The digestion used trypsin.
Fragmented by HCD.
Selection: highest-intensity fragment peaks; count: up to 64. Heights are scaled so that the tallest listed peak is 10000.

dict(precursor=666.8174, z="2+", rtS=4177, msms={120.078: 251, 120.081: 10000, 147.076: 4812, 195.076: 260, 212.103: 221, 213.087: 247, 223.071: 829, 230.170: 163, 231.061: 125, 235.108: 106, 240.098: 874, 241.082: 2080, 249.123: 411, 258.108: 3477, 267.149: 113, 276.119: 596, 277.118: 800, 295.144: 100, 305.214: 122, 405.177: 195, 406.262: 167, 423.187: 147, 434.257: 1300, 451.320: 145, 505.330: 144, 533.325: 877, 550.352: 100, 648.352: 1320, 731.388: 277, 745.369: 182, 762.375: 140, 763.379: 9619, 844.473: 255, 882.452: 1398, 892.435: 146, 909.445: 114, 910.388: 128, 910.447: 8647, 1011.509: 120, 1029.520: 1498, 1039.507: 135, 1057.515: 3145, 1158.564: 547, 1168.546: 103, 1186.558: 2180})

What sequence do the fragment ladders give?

Since the precursor at m/z 666.8174 has charge 2+, its neutral mass is 1331.620 Da.

y-ion series, C-terminus onward, starting at 19.018 (water plus a proton):
y1 147.076: +128.058 = Q
y2 276.119: +129.043 = E
y3 423.187: +147.068 = F
From the last y ion up to MH+: 909.44 = an open gap

The b ions, taken from the N-terminus, build up from a proton (1.007):
b1 434.257: +433.250 = E with the terminal +304.21
b2 533.325: +99.068 = V
b3 648.352: +115.027 = D
b4 763.379: +115.027 = D
b5 910.447: +147.068 = F
b6 1057.515: +147.068 = F
b7 1186.558: +129.043 = E
Difference between MH+ less water and the last b ion: 128.06 = Q

Matched to (+304.21)-EVDDFFEQ, 1331.621 Da calc.

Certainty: 99%
Annotated peaks:
120.081,imm F
763.379,b4
910.447,b5
147.076,y1
258.108,y2-H2O
1057.515,b6
1186.558,b7
1029.520,a6
882.452,a5
648.352,b3
434.257,b1
533.325,b2
277.118,int(FE)
276.119,y2
1158.564,a7
249.123,int(FE-CO)
405.177,y3-H2O
745.369,b4-H2O
406.262,a1
423.187,y3
892.435,b5-H2O
505.330,a2
1039.507,b6-H2O
231.061,int(DD)
305.214,whole tag
267.149,int(FF-CO)
1168.546,b7-H2O
295.144,int(FF)